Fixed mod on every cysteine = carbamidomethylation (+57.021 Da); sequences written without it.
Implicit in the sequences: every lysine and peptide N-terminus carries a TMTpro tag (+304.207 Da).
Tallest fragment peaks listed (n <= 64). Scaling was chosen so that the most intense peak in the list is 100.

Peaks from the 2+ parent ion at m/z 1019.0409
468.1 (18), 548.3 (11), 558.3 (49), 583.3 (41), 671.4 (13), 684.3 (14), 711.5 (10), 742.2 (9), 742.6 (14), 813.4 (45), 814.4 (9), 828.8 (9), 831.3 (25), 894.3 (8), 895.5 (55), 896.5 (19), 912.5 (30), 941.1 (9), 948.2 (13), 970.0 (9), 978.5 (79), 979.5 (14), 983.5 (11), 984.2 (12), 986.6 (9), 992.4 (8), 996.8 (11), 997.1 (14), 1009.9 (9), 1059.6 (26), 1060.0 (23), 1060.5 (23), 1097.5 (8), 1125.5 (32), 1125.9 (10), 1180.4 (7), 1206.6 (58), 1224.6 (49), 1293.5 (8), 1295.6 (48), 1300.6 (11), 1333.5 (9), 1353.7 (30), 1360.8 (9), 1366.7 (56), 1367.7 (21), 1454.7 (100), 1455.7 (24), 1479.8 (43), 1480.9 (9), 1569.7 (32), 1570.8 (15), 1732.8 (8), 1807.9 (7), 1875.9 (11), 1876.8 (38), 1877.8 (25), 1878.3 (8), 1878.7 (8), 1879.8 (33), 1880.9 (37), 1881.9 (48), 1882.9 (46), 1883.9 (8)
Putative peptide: YDTFFFVAALPTGQR
Match confidence: 99%
Calculated monoisotopic mass: 2036.0692 Da; Precursor error: -1.0 ppm; Share of listed intensity explained: 65%; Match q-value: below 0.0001; Source protein: NTP pyrophosphohydrolase including oxidative damage repair enzyme (KY5_4336, A0A291QCZ6); Protein positions: 184-198; Organism: Streptomyces formicae; Residues whose order the peaks leave open: P11-R15
Ion assignments: 468.1 b1, 558.3 y5, 583.3 b2, 671.4 y6, 684.3 b3, 742.6 y7, 813.4 y8, 814.4 y8 13C, 831.3 b4, 895.5 y9-NH3, 896.5 y9-NH3 13C, 912.5 y9, 978.5 b5, 979.5 b5 13C, 1009.9 precursor-H2O^2, 1059.6 y10, 1097.5 a6, 1125.5 b6, 1206.6 y11, 1224.6 b7, 1295.6 b8, 1353.7 y12, 1366.7 b9, 1367.7 b9 13C, 1454.7 y13, 1455.7 y13 13C, 1479.8 b10, 1480.9 b10 13C, 1569.7 y14, 1570.8 y14 13C

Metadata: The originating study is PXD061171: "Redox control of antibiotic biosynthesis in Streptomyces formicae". Sample from Streptomyces formicae. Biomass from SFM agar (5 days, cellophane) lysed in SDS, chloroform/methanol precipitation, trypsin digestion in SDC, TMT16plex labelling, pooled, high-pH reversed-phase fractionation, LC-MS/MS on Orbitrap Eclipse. Experimental condition: material: whole-cell biomass; medium: SFM agar; time: 5 days growth. Enzymatic digestion was performed using trypsin. Mass spectrometer Orbitrap Eclipse, fragmentation CID. Fragment masses are of low resolution, good to about 0.5 m/z.